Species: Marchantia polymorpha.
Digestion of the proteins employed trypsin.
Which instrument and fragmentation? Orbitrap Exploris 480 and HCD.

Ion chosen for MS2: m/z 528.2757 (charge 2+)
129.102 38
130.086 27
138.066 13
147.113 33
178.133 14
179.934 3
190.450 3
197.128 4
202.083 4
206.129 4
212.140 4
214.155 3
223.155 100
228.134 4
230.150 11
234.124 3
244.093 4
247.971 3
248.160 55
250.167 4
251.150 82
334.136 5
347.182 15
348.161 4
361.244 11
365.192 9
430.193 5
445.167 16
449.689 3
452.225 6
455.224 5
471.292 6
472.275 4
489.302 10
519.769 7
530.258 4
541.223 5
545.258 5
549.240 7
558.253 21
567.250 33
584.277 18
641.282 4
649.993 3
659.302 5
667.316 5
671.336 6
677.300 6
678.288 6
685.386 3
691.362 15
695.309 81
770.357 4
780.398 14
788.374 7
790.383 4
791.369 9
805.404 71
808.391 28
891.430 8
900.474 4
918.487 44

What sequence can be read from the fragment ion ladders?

Charge 2+ and m/z 528.2757 put the neutral mass of the precursor at 1054.537 Da.

y-ion series, C-terminus onward, starting at 19.018 (water plus a proton):
y1 147.113: +128.095 = K
y2 248.160: +101.047 = T
y3 361.244: +113.084 = L/I
y4 489.302: +128.058 = Q
y6 691.362: +202.060 = perhaps A + M, or D + S (order unknown)
y7 805.404: +114.042 = N
y8 918.487: +113.083 = L/I
Remaining mass between the last y ion and MH+: 137.06 = H

b series, N-terminal end first, starting from the mass of a proton (1.007):
b2 251.150: +250.143 = perhaps H + L/I (order unknown)
b3 365.192: +114.042 = N
b4 452.225: +87.033 = S
b5 567.250: +115.025 = D
b6 695.309: +128.059 = Q
b7 808.391: +113.082 = L/I
Remainder from the last b ion to MH+ minus water: 229.14 = perhaps K + T (order unknown)

Result: HLNSDQITK, 1054.541 Da (calculated). Caveat: nothing in these steps tells L from I.

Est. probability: 0.99
Assignments:
y1	147.113
y2	248.160
y3	361.244
y4	489.302
y6	691.362
y7	805.404
y8	918.487
b2	251.150
b3	365.192
b4	452.225
b5	567.250
b6	695.309
b6++	348.161
b7	808.391
b8++	455.224
y1-H2O	129.102
y1-NH3	130.086
y2-H2O	230.150
y4-H2O	471.292
y4-NH3	472.275
y7-NH3	788.374
y8-H2O	900.474
b3-H2O	347.182
b5-H2O	549.240
b6-H2O	677.300
b6-NH3	678.288
b7-H2O	790.383
b7-NH3	791.369
b8-H2O	891.430
a2	223.155
a6	667.316
a7	780.398
parent-NH3++	519.769
NS internal	202.083
LN internal	228.134
DQ internal	244.093
LNSD internal	430.193
NSDQ internal	445.167